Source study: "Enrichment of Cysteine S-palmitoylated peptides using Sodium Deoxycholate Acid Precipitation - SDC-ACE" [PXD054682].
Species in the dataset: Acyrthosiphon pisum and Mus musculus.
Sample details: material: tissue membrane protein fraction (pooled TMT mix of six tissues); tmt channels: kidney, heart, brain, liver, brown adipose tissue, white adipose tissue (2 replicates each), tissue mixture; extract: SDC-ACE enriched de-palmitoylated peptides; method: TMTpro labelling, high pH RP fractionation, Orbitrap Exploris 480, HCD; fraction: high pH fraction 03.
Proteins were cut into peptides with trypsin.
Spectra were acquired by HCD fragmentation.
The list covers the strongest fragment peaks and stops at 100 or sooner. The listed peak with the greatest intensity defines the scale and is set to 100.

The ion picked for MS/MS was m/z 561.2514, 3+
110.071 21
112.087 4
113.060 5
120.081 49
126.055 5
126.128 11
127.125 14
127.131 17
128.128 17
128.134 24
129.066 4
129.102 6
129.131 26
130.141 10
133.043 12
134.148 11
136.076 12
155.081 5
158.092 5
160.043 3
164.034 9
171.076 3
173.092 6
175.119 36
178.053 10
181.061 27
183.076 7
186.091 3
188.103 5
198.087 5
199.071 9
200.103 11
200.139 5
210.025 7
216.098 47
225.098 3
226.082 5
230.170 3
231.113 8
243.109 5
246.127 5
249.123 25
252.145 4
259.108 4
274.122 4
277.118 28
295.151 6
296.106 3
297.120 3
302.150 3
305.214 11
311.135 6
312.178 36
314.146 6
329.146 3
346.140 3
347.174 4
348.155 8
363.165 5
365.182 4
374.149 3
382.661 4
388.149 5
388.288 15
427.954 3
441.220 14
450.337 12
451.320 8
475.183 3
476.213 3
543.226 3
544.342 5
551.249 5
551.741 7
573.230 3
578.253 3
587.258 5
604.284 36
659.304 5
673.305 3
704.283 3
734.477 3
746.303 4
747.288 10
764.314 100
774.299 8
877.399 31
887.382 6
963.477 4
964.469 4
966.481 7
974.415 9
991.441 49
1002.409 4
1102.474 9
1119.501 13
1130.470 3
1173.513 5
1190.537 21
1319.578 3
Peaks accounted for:
imm. H: 110.071
imm. R-NH3: 112.087
imm. F: 120.081
imm. C(cam): 133.043
imm. Y: 136.076
y1-NH3: 158.092
y1: 175.119
a2: 188.103
b2-H2O: 198.087
b2-NH3: 199.071
internal-AQ: 200.103
b2: 216.098
internal-QN: 243.109
internal-IC[Carbamidomethyl]-CO: 246.127
internal-FE-CO: 249.123
internal-FE-H2O: 259.108
internal-IC[Carbamidomethyl]: 274.122
internal-FE: 277.118
y2-NH3: 295.151
internal-EAQ-H2O: 311.135
y2: 312.178
internal-AQN: 314.146
internal-EAQ: 329.146
b3-NH3: 346.140
internal-FEA: 348.155
b3: 363.165
y5-NH3(2+): 374.149
y5(2+): 382.661
y3: 441.220
b4-NH3: 475.183
internal-QFEA: 476.213
y8-H2O(2+): 551.249
y8-NH3(2+): 551.741
y4-NH3: 587.258
y4: 604.284
y5-H2O: 746.303
y5-NH3: 747.288
y5: 764.314
y6: 877.399
y7-NH3: 974.415
y7: 991.441
y8-NH3: 1102.474
y8: 1119.501
y9-NH3: 1173.513
y9: 1190.537
y10: 1319.578
What it could be:
1. SQFEAQNIC[Carbamidomethyl]YEHR, probability 99%
PTMs: carbamidomethylation on C9; Formula: C71H104N22O24S; Monoisotopic mass: 1680.7315 Da; Error: +0.5 ppm; Bond coverage: 11 of 12; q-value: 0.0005; Protein's organism: Mus musculus; Order taken from the database: S1-Q2